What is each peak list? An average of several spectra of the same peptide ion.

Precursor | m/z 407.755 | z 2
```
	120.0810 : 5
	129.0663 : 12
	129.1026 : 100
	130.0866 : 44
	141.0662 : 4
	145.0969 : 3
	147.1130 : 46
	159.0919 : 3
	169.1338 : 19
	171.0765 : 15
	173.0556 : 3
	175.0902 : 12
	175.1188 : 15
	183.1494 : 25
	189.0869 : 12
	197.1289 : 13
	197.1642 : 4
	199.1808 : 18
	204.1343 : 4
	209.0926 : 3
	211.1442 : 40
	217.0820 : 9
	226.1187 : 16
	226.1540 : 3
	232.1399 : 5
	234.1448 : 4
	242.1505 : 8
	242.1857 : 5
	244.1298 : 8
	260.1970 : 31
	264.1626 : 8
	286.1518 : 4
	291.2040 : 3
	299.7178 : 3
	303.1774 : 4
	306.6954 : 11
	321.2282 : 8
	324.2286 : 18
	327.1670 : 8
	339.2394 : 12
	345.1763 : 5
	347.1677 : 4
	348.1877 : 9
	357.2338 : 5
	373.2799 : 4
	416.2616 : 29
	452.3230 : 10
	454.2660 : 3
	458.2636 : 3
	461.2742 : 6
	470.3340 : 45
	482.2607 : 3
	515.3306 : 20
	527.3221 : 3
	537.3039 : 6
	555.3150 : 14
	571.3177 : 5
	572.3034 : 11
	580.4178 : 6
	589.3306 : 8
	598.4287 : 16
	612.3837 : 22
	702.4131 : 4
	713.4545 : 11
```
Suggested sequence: TDKPIIK
Assignment confidence: 0.99
Modified residues: none | Share of listed intensity explained: 51% | Backbone bonds with an ion: 6 of 6 | Source protein: Hydrogenase-1 small chain (hyaA, P69739) | Residues: 184-190
Matched peaks:
- 147.1130: y1
- 260.1970: y2
- 373.2799: y3
- 470.3340: y4
- 598.4287: y5
- 299.7178: y5²⁺
- 713.4545: y6
- 357.2338: y6²⁺
- 217.0820: b2
- 345.1763: b3
- 555.3150: b5
- 129.1026: y1-H2O
- 130.0866: y1-NH3
- 242.1857: y2-H2O
- 452.3230: y4-H2O
- 291.2040: y5-NH3²⁺
- 327.1670: b3-H2O
- 537.3039: b5-H2O
- 189.0869: a2
- 527.3221: a5
- 324.2286: PII internal
- 339.2394: KPI internal
- 454.2660: DKPI internal

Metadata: The sample under study is from Escherichia coli. Ions fragmented via HCD.